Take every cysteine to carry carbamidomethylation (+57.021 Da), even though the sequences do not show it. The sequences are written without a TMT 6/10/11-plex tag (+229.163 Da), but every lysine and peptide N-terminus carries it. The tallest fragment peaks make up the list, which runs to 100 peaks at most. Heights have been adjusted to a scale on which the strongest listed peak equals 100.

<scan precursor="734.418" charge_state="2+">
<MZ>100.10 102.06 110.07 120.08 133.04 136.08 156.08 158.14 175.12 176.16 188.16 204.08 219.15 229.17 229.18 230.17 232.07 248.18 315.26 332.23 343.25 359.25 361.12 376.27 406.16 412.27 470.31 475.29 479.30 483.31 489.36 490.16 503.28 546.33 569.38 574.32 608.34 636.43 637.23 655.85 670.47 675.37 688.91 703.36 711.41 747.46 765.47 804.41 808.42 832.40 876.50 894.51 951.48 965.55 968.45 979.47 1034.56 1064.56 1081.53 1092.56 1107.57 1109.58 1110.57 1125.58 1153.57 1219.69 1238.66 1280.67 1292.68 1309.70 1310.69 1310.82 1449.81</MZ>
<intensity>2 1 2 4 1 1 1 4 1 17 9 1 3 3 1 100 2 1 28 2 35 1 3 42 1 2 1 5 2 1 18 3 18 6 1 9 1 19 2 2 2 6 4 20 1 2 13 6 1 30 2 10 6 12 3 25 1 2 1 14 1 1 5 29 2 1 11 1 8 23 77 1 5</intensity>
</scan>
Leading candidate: ICAEEFLK
How sure: secure, 99%
Modifications: only the fixed ones | Theoretical neutral mass: 1466.8209 Da | Explained intensity: 69% | Cleavages seen: 7 of 7 | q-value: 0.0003 | Source protein: Actin-related protein 2/3 complex subunit 4 (NEMVEDRAFT_v1g236559, A7RRG4) | Residues: 159-166 | Taxon: Nematostella vectensis | Precursor neutral mass: 1466.821 Da | Order not fixed by the main ion series: none
What each peak is:
102.06: immonium E
120.08: immonium F
133.04: immonium C(cam)
204.08: internal CA-28
230.17: intact tag
232.07: internal CA
315.26: a1
343.25: b1
359.25: y1-17
361.12: internal CAE
376.27: y1
406.16: internal EEF
475.29: a2
489.36: y2
490.16: internal CAEE
503.28: b2
546.33: a3
574.32: b3
636.43: y3
675.37: a4
703.36: b4
747.46: y4-18
765.47: y4
804.41: a5
832.40: b5
876.50: y5-18
894.51: y5
951.48: a6
965.55: y6
979.47: b6
1064.56: a7
1092.56: b7
1107.57: y7-18
1125.58: y7

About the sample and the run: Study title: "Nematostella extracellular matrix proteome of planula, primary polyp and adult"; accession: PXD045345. Derived from Nematostella vectensis. Sample conditions: material: decellularized mesoglea (extracellular matrix). Protease for the digest: trypsin. The measurements were made on Q Exactive.